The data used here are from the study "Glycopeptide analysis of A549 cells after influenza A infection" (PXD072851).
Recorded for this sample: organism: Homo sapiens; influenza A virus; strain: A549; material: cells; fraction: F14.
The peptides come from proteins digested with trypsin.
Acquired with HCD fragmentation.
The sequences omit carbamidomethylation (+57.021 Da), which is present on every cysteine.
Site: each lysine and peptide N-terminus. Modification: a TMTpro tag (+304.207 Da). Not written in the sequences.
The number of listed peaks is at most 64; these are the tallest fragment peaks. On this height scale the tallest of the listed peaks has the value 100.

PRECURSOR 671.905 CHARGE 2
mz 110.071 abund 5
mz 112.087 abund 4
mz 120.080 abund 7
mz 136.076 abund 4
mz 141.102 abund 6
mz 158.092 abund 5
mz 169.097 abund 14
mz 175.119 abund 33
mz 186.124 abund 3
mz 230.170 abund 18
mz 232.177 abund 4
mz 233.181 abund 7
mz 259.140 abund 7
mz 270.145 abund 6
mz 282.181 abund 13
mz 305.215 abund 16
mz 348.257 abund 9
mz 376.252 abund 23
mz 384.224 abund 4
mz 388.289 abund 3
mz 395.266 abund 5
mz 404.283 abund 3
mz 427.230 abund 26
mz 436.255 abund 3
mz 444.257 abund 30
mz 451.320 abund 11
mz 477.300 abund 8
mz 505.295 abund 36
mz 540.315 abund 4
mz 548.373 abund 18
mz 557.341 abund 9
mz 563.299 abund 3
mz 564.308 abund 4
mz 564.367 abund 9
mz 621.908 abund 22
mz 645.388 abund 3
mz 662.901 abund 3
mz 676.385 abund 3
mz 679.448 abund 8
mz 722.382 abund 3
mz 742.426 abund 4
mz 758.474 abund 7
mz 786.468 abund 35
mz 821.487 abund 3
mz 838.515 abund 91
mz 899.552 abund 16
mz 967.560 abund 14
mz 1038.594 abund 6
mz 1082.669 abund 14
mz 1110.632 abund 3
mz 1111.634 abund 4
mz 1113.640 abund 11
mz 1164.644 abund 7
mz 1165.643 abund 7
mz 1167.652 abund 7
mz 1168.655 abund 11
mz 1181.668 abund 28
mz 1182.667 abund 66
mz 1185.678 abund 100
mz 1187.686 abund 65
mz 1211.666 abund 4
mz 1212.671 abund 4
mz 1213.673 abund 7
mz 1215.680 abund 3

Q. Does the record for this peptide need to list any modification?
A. No modification to report.

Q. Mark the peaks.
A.
m/z 112.087: R-NH3 immonium
m/z 158.092: y1-NH3
m/z 175.119: y1
m/z 259.140: y2-NH3
m/z 270.145: PAT internal
m/z 282.181: PAI internal
m/z 305.215: cleaved tag
m/z 348.257: a1
m/z 376.252: b1
m/z 395.266: PAII internal
m/z 427.230: y4-NH3
m/z 444.257: y4
m/z 477.300: a2
m/z 505.295: b2
m/z 540.315: y5-NH3
m/z 557.341: y5
m/z 662.901: precursor-H2O 2+
m/z 758.474: a5
m/z 786.468: b5
m/z 821.487: y8-NH3
m/z 838.515: y8
m/z 899.552: b6
m/z 967.560: y9

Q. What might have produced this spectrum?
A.
- AEPAIIPATR - 99%

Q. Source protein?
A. Katanin p80 WD40 repeat-containing subunit B1 (KATNB1, Q9BVA0, Homo sapiens), residues 450 to 459.

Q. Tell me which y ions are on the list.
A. y1, y4, y5, y8 and y9.